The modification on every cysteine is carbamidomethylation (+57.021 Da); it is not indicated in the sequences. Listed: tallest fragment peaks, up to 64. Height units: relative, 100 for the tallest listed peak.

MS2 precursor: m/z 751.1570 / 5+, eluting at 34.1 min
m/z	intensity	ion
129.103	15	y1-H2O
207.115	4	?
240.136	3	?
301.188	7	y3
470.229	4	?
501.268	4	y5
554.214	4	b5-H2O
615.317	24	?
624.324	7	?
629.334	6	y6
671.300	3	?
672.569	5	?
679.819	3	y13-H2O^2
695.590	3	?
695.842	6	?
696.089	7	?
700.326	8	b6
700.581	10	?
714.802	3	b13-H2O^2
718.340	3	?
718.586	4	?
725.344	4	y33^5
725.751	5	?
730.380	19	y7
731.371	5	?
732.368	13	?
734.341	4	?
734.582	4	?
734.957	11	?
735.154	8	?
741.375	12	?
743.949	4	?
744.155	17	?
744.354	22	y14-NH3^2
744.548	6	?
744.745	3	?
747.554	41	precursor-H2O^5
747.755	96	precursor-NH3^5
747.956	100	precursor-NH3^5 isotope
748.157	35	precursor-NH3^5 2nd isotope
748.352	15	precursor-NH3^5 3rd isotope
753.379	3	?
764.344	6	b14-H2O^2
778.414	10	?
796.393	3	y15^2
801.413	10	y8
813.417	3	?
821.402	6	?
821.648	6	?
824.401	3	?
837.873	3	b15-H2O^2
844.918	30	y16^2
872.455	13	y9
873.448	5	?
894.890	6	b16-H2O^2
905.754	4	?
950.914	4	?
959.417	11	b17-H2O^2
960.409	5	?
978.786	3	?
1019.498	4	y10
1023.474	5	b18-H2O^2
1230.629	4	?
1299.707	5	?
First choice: EPEDTKSADSDRDVFNEKPSKEEVM[Oxidation]AATQAEGPK (confidence 0.90)
Mass error: +8.5 ppm
Share of listed intensity explained: 67%
Backbone bonds with an ion: 11 of 33
Organism: Homo sapiens
Neutral mass: 3750.749 Da
Residues the ladder does not order: P2-K6, S7-K18, S20-V24, A30-E31, G32-K34

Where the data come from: Material from Homo sapiens was analysed. Proteolysis was carried out with trypsin. The spectra were recorded with HCD fragmentation.